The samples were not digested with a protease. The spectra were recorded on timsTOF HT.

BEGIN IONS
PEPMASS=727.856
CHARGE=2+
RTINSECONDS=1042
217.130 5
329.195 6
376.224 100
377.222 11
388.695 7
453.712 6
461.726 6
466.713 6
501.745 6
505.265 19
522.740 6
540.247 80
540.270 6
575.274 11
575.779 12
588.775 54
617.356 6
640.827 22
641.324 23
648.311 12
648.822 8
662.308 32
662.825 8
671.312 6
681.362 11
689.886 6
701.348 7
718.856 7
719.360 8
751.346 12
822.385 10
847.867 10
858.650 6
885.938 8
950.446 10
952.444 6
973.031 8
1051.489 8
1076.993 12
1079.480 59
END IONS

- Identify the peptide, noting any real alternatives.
  - SSPGRHEAQEPFL (high)

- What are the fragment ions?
  - y3, 376.224
- b10++, 540.247
- b10, 1079.480
- b11++, 588.775
- b12++, 662.308
- y11++ M+1, 641.324
- y11++, 640.827
- y4, 505.265
- b7, 751.346
- b8, 822.385
- b9, 950.446
- a10, 1051.489
- precursor-H2O++ M+1, 719.360
- precursor-H2O++, 718.856
- y8-H2O, 952.444
- b9-H2O++, 466.713

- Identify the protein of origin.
  Tripeptidyl-peptidase 1 (Tpp1, O89023), residues 292 to 304; it is shared, with other genes numbering 1.

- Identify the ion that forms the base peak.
  The peak at m/z 376.224 is the ion y3, which here means the last 3 residues (PFL), charge 1+.

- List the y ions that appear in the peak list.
  y3, y4 and y11.

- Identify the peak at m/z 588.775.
  You are looking at b11++ at m/z 588.775, which corresponds to the first 11 residues (SSPGRHEAQEP), charge 2+.